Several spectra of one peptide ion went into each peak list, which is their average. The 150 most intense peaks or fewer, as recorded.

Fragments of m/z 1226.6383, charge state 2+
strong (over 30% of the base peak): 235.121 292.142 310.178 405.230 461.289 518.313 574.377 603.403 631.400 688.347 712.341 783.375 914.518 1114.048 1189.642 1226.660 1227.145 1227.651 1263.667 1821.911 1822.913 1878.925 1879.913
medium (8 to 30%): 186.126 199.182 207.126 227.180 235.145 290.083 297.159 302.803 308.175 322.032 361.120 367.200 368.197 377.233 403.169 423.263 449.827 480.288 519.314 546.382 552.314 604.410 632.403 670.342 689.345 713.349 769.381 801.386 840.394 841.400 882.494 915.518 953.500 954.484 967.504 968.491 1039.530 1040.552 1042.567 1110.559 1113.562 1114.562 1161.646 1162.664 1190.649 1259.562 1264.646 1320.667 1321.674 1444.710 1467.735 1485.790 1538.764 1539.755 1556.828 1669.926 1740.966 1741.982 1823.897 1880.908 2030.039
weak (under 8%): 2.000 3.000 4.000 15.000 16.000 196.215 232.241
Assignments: 199.182 (a2), 227.180 (b2), 290.083 (C(cam)E internal), 292.142 (PH(cam) internal), 297.159 (PAQ internal), 308.175 (H(cam)I internal), 310.178 (y2), 361.120 (AC(cam)E internal), 368.197 (PAQA internal), 403.169 (C(cam)EL internal), 405.230 (LPH(cam) internal), 423.263 (y3), 518.313 (b4), 519.314 (b4+i), 552.314 (y4), 603.403 (a5), 604.410 (a5+i), 631.400 (b5), 632.403 (b5+i), 688.347 (PH(cam)IPAD internal), 689.345 (PH(cam)IPAD internal+i), 712.341 (y5), 713.349 (y5+i), 783.375 (y6), 914.518 (b8), 915.518 (b8+i), 967.504 (y8), 968.491 (y8+i), 1042.567 (b9), 1113.562 (y19^2), 1114.048 (y19^2+i), 1114.562 (y19^2+2i), 1161.646 (a10), 1162.664 (a10+i), 1189.642 (b10), 1190.649 (b10+i), 1226.660 (prec^2), 1227.145 (prec^2+i), 1227.651 (prec^2+2i), 1263.667 (y11), 1485.790 (b13), 1538.764 (y13), 1539.755 (y13+i), 1556.828 (b14), 1669.926 (b15), 1740.966 (b16), 1741.982 (b16+i), 1821.911 (y16), 1822.913 (y16+i), 1823.897 (y16+2i), 2030.039 (b18)
Peptide matches:
* LLPH(cam)IPADQFPAQALAC(cam)ELYK 85%
* LLPHIPAD(cam)QFPAQALAC(cam)ELYK 10%
The site of the modification is ambiguous.
Chemical formula: C113H174N28O31S
Explained intensity: 68%
From protein: Tryptophanase (tnaA, P0A853)
Taxon: Escherichia coli
Residues the ladder does not order: P3-H4, P6-D8, P11-Q13, Y20-K21

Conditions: Source organism: Escherichia coli. The fragments were produced by HCD.